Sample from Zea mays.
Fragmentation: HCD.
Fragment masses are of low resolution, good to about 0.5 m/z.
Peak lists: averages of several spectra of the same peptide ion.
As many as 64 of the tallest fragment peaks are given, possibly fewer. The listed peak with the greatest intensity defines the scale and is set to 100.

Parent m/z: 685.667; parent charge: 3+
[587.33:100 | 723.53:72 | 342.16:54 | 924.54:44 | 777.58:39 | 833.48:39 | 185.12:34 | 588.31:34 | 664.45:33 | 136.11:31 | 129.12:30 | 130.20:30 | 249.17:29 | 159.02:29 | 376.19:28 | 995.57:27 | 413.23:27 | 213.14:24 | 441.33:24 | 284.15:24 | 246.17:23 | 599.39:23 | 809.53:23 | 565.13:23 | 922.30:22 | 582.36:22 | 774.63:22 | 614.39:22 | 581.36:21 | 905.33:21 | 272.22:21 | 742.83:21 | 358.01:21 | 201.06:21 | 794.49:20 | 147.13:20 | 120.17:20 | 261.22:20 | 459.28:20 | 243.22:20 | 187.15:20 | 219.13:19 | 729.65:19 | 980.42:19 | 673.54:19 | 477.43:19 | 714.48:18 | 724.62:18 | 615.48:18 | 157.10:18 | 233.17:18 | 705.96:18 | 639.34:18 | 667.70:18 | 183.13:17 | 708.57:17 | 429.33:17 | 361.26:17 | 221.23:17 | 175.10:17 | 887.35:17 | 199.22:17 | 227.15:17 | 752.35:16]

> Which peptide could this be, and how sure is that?
1. QNLGWPYDTFFVPEDVK (0.99)

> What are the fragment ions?
y5+ (587.33), y7+ (833.48), y5+ iso1 (588.31), Imm-Y (136.11), y1-H2O+ (129.12), Imm-W (159.02), b4+ (413.23), y2+ (246.17), b15++ (905.33), y1+ (147.13), Imm-F (120.17), b2+ (243.22), y3+ (361.26)

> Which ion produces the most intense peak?
m/z 587.33 is assigned as y5+, that is, the last 5 residues (PEDVK), charge 1+.

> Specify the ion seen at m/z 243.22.
The peak at m/z 243.22 belongs to b2+, i.e. the first 2 residues (QN), charge 1+.

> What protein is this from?
Transketolase, chloroplastic (Q7SIC9), residues 289 to 305.

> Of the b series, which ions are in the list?
b2, b4 and b15.